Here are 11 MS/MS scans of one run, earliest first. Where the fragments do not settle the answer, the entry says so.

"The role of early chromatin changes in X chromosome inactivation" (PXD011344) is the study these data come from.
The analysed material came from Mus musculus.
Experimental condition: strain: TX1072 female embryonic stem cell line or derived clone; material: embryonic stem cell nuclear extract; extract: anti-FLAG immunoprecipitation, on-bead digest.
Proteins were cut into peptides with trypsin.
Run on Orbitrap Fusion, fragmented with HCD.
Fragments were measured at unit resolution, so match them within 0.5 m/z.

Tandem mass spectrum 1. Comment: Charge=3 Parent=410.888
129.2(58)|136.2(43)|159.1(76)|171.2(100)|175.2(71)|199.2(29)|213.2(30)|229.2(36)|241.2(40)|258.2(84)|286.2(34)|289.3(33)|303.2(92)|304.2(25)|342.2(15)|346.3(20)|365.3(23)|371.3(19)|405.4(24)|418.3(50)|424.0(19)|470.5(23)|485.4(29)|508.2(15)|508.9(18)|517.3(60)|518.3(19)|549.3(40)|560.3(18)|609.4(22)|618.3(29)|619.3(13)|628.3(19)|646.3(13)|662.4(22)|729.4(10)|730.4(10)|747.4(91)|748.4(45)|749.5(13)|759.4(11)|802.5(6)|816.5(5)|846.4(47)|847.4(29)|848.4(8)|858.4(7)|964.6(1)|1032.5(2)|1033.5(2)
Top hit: VVWVEEADKR
Conf.: 0.95
Molecular formula: C55H87N15O17 | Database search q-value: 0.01 | Protein's organism: Mus musculus | Order not shown by the fragments: E6-A7
Fragment ions:
| m/z | ion |
|---|---|
| 171.2 | a2 |
| 303.2 | y2 |
| 747.4 | y6 |
| 159.1 | imm. W |
| 175.2 | y1 |
| 418.3 | y3 |
| 846.4 | y7 |
| 748.4 | y6 M+1 |
| 286.2 | y2-NH3 |
| 199.2 | b2 |
| 847.4 | y7 M+1 |
| 618.3 | y5 |
| 365.3 | y6-H2O^2 |
| 424.0 | y7^2 |
| 619.3 | y5 M+1 |
| 729.4 | y6-H2O |
| 1032.5 | y8 |

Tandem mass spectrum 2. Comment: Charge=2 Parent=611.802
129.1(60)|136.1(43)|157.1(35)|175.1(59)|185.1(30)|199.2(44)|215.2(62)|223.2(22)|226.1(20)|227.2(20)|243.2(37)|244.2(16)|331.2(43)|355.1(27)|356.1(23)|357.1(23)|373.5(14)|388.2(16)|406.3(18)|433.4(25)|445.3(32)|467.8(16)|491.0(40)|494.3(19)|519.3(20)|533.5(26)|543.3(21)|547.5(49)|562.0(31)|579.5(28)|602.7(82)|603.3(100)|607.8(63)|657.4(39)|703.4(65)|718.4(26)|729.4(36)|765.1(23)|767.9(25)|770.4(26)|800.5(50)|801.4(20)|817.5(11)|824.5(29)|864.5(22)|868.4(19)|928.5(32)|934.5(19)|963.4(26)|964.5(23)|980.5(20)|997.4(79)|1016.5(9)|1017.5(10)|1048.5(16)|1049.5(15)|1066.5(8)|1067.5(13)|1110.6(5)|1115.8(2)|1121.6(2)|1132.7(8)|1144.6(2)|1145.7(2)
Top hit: ELYAWDNRR
Conf.: 0.95
Molecular formula: C54H79N17O16 | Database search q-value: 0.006 | Protein's organism: Mus musculus | Order not shown by the fragments: A4-D6
Fragment ions:
| m/z | ion |
|---|---|
| 602.7 | precursor-H2O^2 |
| 215.2 | a2 |
| 175.1 | y1 |
| 547.5 | y8^2 |
| 331.2 | y2 |
| 136.1 | imm. Y |
| 491.0 | y7^2 |
| 243.2 | b2 |
| 157.1 | y1-H2O |
| 445.3 | y3 |
| 963.4 | y7-NH3 |
| 543.3 | y4-NH3 |
| 980.5 | y7 |
| 406.3 | b3 |
| 388.2 | b3-H2O |
| 1048.5 | b8 |
| 817.5 | y6 |

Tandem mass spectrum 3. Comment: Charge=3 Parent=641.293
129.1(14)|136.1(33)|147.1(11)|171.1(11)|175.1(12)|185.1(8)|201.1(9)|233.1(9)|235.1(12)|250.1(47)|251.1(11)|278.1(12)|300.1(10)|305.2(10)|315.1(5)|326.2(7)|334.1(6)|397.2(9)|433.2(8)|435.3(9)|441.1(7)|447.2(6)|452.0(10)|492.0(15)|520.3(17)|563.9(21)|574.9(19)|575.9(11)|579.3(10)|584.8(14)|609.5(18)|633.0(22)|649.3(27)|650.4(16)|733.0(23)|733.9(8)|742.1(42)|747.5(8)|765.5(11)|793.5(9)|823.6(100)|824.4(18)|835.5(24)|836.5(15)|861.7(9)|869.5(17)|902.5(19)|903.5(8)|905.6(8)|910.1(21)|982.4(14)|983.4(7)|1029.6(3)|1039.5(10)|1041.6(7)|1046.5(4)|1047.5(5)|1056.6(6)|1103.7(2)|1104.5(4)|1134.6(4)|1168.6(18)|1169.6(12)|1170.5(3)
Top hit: ALRYAHNNDDTMLECR
Conf.: 0.70
Fragment ions:
| m/z | ion |
|---|---|
| 136.1 | imm. Y |
| 869.5 | y14^2 |
| 520.3 | y4 |
| 492.0 | y8^2 |
| 982.4 | y8 |
| 278.1 | y2 |
| 175.1 | y1 |
| 171.1 | b3^2 |
| 185.1 | b2 |
| 326.2 | y5^2 |
| 983.4 | y8 M+1 |

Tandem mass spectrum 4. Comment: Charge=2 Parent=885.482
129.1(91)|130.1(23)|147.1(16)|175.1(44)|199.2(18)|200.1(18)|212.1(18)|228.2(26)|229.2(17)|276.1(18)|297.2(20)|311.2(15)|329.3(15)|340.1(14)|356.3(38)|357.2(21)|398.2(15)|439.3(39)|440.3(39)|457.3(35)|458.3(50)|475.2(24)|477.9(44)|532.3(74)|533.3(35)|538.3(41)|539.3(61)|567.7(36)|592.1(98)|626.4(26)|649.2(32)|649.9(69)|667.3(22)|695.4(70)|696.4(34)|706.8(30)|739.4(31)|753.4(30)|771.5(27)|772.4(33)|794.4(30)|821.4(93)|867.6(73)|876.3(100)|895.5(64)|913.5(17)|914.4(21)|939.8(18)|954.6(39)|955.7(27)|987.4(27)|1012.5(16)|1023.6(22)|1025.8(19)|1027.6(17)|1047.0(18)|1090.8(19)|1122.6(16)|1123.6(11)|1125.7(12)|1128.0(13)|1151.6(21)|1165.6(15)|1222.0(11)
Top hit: no confident match

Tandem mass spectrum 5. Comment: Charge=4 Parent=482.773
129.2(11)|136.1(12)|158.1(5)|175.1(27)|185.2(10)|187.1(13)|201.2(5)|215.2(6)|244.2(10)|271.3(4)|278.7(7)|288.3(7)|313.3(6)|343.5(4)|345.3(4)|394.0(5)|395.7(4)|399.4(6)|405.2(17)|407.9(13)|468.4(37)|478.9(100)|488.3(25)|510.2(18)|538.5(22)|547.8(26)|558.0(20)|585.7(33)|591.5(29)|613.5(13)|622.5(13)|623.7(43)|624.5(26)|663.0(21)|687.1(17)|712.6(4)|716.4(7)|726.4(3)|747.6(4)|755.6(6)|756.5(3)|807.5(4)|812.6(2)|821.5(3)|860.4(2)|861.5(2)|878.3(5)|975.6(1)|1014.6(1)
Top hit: none found

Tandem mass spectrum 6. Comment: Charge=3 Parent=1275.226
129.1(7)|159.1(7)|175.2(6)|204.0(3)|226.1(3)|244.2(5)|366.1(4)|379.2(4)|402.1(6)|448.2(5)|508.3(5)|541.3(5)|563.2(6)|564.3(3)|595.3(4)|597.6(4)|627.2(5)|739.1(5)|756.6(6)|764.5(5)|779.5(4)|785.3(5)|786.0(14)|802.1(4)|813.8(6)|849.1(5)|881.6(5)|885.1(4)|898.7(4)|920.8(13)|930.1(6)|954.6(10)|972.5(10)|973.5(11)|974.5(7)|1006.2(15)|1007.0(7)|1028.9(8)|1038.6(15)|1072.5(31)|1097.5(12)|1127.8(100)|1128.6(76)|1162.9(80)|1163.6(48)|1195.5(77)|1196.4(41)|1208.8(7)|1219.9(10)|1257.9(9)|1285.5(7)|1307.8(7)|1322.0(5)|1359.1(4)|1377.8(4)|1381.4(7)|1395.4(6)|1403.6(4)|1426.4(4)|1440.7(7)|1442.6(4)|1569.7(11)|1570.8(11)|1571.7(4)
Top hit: no reliable match

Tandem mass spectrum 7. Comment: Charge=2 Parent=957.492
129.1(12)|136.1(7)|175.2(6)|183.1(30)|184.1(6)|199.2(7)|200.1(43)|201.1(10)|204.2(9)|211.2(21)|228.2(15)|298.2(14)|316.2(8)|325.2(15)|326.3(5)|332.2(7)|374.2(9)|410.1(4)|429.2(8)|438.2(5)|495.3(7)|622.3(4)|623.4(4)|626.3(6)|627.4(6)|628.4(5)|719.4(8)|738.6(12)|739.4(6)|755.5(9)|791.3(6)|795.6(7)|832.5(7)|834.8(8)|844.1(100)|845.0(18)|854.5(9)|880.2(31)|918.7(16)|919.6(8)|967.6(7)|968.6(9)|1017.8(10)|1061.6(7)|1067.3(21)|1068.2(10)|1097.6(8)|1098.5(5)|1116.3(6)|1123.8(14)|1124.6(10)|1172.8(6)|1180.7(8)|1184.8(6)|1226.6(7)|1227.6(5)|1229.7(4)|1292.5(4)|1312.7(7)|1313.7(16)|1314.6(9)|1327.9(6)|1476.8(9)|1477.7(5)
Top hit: no confident match

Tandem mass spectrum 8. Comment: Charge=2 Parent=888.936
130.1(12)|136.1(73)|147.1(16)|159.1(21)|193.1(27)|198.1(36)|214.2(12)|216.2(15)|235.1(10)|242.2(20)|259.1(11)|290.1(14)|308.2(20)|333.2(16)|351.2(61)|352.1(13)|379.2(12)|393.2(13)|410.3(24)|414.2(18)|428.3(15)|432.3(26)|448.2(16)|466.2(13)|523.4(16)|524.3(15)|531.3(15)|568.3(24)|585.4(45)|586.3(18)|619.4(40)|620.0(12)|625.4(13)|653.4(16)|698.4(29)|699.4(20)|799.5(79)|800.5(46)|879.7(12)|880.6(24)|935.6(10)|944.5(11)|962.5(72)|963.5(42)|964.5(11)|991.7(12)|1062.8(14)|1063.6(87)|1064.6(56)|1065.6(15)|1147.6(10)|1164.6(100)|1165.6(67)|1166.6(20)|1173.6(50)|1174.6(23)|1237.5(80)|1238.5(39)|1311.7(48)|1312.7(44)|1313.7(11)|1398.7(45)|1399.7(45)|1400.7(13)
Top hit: ASGYPFTDYIMVWVK
Conf.: 0.75
Fragment ions:
| m/z | ion |
|---|---|
| 136.1 | imm. Y |
| 351.2 | a4 |
| 1398.7 | y11 |
| 1399.7 | y11 M+1 |
| 198.1 | b3-H2O |
| 432.3 | y3 |
| 414.2 | y3-H2O |
| 448.2 | a5 |
| 147.1 | y1 |
| 531.3 | y4 |
| 216.2 | b3 |
| 379.2 | b4 |
| 130.1 | y1-NH3 |

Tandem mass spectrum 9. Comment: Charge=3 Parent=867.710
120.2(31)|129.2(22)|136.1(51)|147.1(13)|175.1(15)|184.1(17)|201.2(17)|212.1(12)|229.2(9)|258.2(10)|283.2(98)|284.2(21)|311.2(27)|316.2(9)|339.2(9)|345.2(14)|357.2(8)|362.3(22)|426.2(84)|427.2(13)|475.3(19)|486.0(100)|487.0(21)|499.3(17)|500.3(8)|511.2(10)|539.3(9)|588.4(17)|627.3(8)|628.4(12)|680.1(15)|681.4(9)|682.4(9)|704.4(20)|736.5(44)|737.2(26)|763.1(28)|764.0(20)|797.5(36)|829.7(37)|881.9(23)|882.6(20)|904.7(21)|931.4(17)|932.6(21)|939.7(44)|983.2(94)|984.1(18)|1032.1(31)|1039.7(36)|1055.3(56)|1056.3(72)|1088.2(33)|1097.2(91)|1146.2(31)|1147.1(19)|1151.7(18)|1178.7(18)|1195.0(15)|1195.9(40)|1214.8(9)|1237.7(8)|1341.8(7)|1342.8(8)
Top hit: not identified

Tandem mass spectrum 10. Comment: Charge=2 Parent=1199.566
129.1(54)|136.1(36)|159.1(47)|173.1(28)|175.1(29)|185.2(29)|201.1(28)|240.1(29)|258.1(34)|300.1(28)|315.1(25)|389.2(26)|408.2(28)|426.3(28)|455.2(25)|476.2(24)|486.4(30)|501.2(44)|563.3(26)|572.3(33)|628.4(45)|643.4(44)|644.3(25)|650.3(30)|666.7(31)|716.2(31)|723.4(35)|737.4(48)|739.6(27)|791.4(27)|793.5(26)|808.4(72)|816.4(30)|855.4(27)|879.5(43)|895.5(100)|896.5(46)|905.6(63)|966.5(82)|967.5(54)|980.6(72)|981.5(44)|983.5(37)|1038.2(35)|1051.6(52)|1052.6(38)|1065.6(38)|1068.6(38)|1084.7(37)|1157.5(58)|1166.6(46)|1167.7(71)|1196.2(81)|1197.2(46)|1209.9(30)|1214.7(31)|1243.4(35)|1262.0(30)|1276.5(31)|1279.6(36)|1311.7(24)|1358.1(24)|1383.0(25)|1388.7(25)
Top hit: no confident match

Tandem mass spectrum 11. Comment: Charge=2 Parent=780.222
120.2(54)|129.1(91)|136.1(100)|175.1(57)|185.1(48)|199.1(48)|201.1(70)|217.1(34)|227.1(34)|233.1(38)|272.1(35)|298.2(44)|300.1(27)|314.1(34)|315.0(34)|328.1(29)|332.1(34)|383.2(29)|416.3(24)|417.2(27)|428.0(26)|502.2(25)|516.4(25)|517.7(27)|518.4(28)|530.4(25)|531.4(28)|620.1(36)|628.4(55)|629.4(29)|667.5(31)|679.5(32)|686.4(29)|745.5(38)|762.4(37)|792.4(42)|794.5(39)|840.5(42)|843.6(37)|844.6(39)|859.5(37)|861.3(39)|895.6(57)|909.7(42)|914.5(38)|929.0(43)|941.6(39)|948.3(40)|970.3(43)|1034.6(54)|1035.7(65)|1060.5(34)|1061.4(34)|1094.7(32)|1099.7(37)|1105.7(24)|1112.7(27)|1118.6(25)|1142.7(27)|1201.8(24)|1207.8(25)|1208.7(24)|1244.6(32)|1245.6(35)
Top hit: not identified